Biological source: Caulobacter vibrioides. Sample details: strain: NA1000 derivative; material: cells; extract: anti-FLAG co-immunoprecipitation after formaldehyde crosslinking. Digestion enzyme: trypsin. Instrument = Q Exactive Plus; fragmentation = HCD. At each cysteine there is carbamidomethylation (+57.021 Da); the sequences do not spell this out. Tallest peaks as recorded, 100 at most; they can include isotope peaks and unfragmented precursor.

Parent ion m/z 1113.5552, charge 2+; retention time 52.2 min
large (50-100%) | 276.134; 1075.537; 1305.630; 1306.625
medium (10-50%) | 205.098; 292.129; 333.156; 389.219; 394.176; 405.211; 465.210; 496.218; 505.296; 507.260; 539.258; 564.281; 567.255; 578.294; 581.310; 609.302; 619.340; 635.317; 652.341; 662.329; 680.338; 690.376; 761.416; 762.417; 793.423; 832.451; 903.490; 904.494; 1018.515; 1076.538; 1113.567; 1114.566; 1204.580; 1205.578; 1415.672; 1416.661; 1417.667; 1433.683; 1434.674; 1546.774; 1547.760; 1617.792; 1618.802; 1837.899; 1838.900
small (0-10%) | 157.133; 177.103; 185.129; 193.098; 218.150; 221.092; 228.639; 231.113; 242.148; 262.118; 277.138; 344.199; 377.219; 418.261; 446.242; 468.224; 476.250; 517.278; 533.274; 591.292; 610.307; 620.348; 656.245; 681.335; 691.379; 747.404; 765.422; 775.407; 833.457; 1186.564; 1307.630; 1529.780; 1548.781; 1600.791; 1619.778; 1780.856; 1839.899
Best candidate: GFAIGYALQTEGDAAAANSSLAK [secure]
Elemental formula: C97H152N26O34
Precursor error: -0.3 ppm
Intensity explained: 78%
Cleavages seen: 19 of 22
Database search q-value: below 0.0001
From protein: Peptidase, M16 family (CCNA_03699, A0A0H3CC94)
Location: 405-427
Taxon: Caulobacter vibrioides
Neutral mass: 2225.096 Da
Marked peaks: 276.134 [b3], 1305.630 [y14], 1075.537 [y12], 1306.625 [y14 iso1], 761.416 [y8], 1546.774 [y16], 205.098 [b2], 1433.683 [y15], 1204.580 [y13], 903.490 [y10], 619.340 [y6], 1416.661 [y15-17], 690.376 [y7], 1617.792 [y17], 1618.802 [y17 iso1], 1076.538 [y12 iso1], 292.129 [int(GYA)], 1837.899 [y19], 680.338 [b7], 1838.900 [y19 iso1], 904.494 [y10 iso1], 832.451 [y9], 405.211 [int(AIGY)], 1205.578 [y13 iso1], 505.296 [y5], 652.341 [a7], 1415.672 [y15-18], 389.219 [b4], 1417.667 [y15-17 iso1], 609.302 [b6], 581.310 [a6], 662.329 [b7-18], 793.423 [b8], 762.417 [y8 iso1], 1018.515 [y11], 157.133 [int(AI-28)], 242.148 [int(LQ)], 218.150 [y2], 1839.899 [y19 iso2], 833.457 [y9 iso1], 418.261 [y4], 1780.856 [y18], 691.379 [y7 iso1], 591.292 [b6-18], 1307.630 [y14 iso2], 446.242 [b5], 277.138 [b3 iso1], 177.103 [a2], 1600.791 [y17-17], 221.092 [int(GY)], 1186.564 [y13-18], 476.250 [int(YALQ)], 775.407 [b8-18], 185.129 [int(AI)], 681.335 [b7 iso1], 620.348 [y6 iso1], 610.307 [b6 iso1], 193.098 [int(GY-28)]